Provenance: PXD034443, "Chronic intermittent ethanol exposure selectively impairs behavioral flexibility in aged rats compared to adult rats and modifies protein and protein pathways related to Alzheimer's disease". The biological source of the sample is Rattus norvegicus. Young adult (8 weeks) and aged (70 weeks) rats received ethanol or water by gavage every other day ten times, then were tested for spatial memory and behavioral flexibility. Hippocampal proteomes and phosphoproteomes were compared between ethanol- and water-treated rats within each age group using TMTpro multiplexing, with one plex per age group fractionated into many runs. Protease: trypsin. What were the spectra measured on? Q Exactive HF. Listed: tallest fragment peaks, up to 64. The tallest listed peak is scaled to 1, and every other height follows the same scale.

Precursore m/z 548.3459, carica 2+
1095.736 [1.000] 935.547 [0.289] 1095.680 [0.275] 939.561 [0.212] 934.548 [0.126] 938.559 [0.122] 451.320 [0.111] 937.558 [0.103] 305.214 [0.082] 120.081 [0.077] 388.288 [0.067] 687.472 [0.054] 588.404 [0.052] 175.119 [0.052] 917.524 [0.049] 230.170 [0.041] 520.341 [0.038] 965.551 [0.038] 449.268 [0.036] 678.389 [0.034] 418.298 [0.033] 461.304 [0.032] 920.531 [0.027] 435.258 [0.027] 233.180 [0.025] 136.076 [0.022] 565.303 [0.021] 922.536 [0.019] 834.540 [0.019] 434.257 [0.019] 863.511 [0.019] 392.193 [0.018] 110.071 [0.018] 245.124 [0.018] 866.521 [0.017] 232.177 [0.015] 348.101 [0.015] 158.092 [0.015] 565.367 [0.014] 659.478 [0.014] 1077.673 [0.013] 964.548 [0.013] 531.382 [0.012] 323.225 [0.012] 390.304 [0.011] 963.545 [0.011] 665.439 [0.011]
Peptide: [TMTpro]-LLGVFSR (90%)
Formula: C45[13C]7H87N11[15N]2O12
Matched intensity: 23%
Bonds covered: 6 of 6
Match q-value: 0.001
Protein: CUB and Sushi multiple domains 2 (Csmd2, A0ABK0LJ80)
Location: 1236-1242
Protein's organism: Rattus norvegicus
Measured neutral mass: 1094.677 Da
Residues whose order the peaks leave open: none
Peaks accounted for: [(1095.680, "parent"), (305.214, "intact tag"), (120.081, "imm(F)"), (687.472, "b4"), (588.404, "b3"), (175.119, "y1"), (678.389, "y6"), (418.298, "b1"), (834.540, "b5"), (392.193, "y3-NH3"), (245.124, "y2-NH3"), (158.092, "y1-NH3"), (659.478, "a4"), (531.382, "b2"), (390.304, "a1")]